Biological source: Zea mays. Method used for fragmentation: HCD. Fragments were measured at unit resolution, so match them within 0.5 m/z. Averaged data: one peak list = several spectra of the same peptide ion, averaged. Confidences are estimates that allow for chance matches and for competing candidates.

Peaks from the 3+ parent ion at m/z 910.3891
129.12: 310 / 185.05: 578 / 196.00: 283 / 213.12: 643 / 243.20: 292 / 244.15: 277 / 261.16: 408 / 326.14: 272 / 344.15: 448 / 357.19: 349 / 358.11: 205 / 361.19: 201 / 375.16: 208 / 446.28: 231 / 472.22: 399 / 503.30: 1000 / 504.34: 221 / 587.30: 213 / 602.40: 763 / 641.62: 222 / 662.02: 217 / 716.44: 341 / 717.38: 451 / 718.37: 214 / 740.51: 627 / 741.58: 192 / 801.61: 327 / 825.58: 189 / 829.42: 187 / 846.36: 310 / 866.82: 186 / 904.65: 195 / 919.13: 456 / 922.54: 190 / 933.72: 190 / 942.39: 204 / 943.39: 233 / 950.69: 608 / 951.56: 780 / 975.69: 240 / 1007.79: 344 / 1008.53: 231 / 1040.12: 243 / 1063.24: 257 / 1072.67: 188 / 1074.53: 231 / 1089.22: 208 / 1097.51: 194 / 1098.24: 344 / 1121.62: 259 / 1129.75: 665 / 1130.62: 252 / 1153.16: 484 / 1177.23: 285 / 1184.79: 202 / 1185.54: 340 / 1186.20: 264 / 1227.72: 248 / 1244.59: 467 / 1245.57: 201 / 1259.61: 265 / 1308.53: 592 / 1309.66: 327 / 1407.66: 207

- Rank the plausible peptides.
  DPMQDELGNQGHVSM[Oxidation]NNEDVGGQNK - very high

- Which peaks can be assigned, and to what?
  503.30 = y5; 602.40 = y6; 1129.75 = y21^2; 213.12 = b2; 1308.53 = y12; 185.05 = a2; 717.38 = y7; 344.15 = b3; 261.16 = y2; 472.22 = b4; 1007.79 = y19^2; 1185.54 = b11; 801.61 = y15^2; 1309.66 = y12 M+1; 846.36 = y8; 129.12 = y1-H2O; 243.20 = y2-H2O; 326.14 = b3-H2O; 1063.24 = y20-H2O^2; 943.39 = y9-NH3; 1074.53 = y10; 446.28 = y4; 504.34 = y5 M+1; 662.02 = b12^2; 718.37 = y7 M+1; 587.30 = b5; 1407.66 = y13; 1184.79 = y22-H2O^2; 904.65 = precursor-H2O^3; 922.54 = y17^2; 829.42 = b7 or y8-NH3

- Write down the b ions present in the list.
  b2, b3, b4, b5, b11 and b12.

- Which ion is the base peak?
  m/z 503.30 represents y5, namely the last 5 residues (GGQNK), charge 1+.

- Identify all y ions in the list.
  y2, y4, y5, y6, y7, y8, y10, y12, y13, y15, y17, y19 and y21.

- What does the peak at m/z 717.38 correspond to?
  The identity of the m/z 717.38 peak is y7: the last 7 residues (DVGGQNK), charge 1+.